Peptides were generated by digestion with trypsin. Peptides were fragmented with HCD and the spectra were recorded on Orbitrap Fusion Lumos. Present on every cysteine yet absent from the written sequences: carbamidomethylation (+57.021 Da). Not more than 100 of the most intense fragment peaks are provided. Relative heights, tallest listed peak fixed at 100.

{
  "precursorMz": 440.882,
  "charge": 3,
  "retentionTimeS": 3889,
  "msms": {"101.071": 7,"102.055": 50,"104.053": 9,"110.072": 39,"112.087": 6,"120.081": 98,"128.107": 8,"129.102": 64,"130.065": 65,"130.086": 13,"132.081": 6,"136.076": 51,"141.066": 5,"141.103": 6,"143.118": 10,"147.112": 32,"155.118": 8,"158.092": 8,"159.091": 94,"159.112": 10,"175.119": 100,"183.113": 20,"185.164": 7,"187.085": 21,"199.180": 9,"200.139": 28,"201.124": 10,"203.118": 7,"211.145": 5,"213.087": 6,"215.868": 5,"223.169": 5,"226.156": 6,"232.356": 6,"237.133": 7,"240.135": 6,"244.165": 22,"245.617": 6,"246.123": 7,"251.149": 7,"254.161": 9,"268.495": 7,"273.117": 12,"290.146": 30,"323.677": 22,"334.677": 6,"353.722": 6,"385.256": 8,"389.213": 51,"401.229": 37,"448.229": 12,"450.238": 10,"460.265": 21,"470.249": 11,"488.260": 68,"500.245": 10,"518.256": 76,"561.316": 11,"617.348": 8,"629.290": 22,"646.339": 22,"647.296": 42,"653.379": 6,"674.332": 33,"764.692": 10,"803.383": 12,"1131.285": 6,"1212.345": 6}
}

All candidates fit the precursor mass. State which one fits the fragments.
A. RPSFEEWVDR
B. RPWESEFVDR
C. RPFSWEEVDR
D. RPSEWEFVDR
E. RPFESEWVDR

Best fit: C
Count of matched b and y ions: 5 for A, 4 for B, 9 for C, 4 for D and 5 for E.

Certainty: 99%
Explained peaks: 102.06: imm E; 112.09: imm R-NH3; 120.08: imm F; 158.09: y1-NH3; 159.09: imm W; 175.12: y1; 237.13: b2-NH3; 254.16: b2; 273.12: y2-NH3; 290.15: y2; 389.21: y3; 401.23: b3; 460.27: a4; 470.25: b4-H2O; 488.26: b4; 500.25: y4-H2O; 518.26: y4; 629.29: y5-H2O; 647.30: y5; 803.38: b6